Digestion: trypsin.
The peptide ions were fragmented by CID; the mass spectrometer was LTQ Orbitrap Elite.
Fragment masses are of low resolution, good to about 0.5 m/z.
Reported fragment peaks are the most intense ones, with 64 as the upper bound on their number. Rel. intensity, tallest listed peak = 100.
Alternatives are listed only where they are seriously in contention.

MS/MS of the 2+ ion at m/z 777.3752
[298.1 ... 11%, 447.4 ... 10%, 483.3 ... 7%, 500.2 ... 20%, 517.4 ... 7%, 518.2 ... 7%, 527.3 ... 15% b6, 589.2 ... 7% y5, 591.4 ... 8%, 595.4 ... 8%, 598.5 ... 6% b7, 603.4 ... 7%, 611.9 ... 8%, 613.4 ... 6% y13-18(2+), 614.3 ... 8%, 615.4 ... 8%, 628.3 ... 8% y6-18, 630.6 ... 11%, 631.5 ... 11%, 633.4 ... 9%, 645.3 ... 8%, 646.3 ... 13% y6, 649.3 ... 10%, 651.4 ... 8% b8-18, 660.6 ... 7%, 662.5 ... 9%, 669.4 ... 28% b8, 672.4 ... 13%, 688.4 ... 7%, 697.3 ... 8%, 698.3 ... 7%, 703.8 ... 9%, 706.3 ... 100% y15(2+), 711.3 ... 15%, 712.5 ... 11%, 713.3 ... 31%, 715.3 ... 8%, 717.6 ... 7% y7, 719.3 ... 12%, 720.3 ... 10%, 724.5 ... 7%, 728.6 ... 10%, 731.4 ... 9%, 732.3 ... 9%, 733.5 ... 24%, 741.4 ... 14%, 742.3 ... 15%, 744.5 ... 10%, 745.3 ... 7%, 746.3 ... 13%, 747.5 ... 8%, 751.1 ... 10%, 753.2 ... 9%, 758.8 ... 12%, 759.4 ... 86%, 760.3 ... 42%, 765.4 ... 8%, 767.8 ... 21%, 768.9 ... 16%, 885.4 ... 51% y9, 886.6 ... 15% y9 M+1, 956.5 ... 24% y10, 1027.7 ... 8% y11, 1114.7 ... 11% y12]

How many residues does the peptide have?
Residues: 17.

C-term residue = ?
K (lysine).

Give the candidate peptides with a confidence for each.
AAPAESAAPAAGEEPSK (99%)

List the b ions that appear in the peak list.
b6, b7 and b8.

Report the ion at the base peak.
The ion at m/z 706.3 is y15(2+), corresponding to the last 15 residues (PAESAAPAAGEEPSK), charge 2+.

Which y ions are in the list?
y5, y6, y7, y9, y10, y11, y12 and y15.